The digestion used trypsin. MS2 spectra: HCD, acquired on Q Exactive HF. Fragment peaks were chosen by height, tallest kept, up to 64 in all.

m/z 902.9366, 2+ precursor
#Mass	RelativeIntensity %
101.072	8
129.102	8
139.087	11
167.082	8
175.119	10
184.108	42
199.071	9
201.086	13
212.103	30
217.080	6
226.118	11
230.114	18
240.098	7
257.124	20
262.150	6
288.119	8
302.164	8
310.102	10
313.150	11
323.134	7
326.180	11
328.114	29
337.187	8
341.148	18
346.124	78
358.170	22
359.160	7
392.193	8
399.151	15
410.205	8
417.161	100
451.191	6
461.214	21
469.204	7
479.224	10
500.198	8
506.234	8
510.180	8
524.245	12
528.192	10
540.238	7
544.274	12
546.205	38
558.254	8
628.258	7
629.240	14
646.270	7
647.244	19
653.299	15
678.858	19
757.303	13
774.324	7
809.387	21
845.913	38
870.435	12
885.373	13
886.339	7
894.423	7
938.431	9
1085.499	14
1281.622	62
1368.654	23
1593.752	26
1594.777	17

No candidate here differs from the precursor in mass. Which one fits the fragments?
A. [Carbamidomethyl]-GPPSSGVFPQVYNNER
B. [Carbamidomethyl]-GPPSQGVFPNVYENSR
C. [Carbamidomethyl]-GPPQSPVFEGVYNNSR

Final answer: C, [Carbamidomethyl]-GPPQSPVFEGVYNNSR. b and y ion matches: 5 for A, 7 for B and 12 for C.

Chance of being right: 85%
Peak annotations: [(101.072, "imm. Q"), (175.119, "y1"), (184.108, "a2"), (212.103, "b2"), (262.150, "y2"), (313.150, "internal PQS"), (410.205, "internal PPQS"), (506.234, "b5-H2O"), (524.245, "b5"), (653.299, "y5"), (809.387, "y7"), (845.913, "y15²⁺"), (894.423, "p-NH3²⁺"), (938.431, "y8"), (1085.499, "y9"), (1281.622, "y11"), (1368.654, "y12"), (1593.752, "y14")]